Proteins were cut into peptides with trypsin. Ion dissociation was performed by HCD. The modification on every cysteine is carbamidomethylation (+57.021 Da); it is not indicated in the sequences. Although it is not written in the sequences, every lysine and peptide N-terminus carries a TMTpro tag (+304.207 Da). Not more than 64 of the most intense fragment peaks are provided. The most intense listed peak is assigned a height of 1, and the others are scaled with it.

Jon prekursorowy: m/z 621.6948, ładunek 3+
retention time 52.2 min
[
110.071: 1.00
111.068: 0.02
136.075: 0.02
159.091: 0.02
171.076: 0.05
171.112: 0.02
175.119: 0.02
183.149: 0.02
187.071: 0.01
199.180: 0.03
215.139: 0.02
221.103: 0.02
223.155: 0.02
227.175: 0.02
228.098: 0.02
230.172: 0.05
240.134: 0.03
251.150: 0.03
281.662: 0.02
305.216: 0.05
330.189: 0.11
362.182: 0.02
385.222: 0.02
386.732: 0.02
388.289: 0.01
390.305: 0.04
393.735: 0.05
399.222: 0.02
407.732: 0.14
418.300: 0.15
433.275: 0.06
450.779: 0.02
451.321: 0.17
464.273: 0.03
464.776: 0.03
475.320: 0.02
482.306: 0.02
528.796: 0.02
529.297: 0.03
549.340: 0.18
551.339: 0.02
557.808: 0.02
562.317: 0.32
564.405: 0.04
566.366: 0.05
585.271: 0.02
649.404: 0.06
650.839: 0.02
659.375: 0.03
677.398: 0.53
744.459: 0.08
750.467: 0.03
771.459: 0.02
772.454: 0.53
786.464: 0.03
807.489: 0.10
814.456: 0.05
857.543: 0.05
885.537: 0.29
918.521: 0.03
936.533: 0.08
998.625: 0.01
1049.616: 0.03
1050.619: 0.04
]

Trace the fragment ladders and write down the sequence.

Charge 3+ and m/z 621.6948 put the neutral mass of the precursor at 1862.063 Da.

Start at 19.018 (water plus a proton) and follow the y series from the C-terminus:
y1 451.321: +432.303 = K(+304.21)
y2 564.405: +113.084 = L/I
y(n) 750.467: +186.062 = possibly W, or A + D, or E + G (order not shown)
y(n) 807.489: +57.022 = G
y(n) 936.533: +129.044 = E
y(n) 1049.616: +113.083 = L/I
From the last y ion to the whole peptide (MH+): 813.45 = an unassigned stretch

b series, read from the N-terminus, starting from a proton (1.007):
b1 418.300: +417.293 = L/I with the terminal +304.21
b2 549.340: +131.040 = M
b3 677.398: +128.058 = Q
b4 814.456: +137.058 = H

These steps get as far as LMQHLEG[186.062]LK, leaving the gaps open. Any L could be I.

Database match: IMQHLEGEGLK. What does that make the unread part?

The gap of 186.062 is EG, calculated 186.064.
Total: 1862.058 Da calculated, 1862.063 Da from the precursor.

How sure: firm
Peaks accounted for: 110.07 imm H, 677.40 b3, 549.34 b2, 451.32 y1, 418.30 b1, 407.73 b4^2+, 807.49 y5, 936.53 y6, 649.40 a3, 305.22 intact tag, 814.46 b4, 564.41 y2, 1050.62 y7 13C, 390.31 a1, 918.52 y6-H2O, 464.78 b5^2+ 13C, 251.15 int HL, 1049.62 y7, 464.27 b5^2+, 786.46 a4, 750.47 y4, 528.80 b6^2+, 223.16 int HL-CO, 171.11 int GL, 399.22 b4-NH3^2+, 187.07 int EG